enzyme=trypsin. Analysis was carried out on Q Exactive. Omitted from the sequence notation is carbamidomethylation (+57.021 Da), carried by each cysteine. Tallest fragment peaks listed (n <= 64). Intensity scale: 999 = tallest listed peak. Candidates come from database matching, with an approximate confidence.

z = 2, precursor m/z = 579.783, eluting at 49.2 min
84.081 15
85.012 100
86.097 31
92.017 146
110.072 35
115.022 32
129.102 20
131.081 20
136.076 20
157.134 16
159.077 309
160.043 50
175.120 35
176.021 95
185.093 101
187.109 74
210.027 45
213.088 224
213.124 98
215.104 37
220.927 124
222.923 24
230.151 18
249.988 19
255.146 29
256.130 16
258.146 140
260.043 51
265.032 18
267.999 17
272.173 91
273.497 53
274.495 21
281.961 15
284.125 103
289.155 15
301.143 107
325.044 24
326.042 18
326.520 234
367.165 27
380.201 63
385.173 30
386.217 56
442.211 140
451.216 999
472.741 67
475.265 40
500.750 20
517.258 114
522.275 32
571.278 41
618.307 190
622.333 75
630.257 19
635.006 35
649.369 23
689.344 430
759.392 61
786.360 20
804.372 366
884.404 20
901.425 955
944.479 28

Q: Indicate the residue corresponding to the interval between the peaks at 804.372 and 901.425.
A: Spacing 97.053 -> proline (P), residue mass 97.053.

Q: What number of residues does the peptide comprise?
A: 11 residues in total.

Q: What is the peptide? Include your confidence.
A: TGVPDATMNPR (99%)

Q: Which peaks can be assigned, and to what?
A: 131.081: a2, 159.077: b2, 175.120: y1, 185.093: int. PD-CO, 213.088: int. PD, 230.151: a3, 255.146: y2-NH3, 258.146: b3, 272.173: y2, 284.125: int. PDA, 301.143: y5-NH3^2, 385.173: int. PDAT, 386.217: y3, 442.211: y8-H2O^2, 451.216: y8^2, 500.750: y9^2, 517.258: y4, 571.278: precursor-NH3^2, 618.307: y5, 630.257: int. PDATMN, 689.344: y6, 786.360: y7-H2O, 804.372: y7, 884.404: y8-NH3, 901.425: y8

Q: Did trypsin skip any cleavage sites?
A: No, none.

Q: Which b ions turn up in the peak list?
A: b2 and b3.

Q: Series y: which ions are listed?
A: y1, y2, y3, y4, y5, y6, y7, y8 and y9.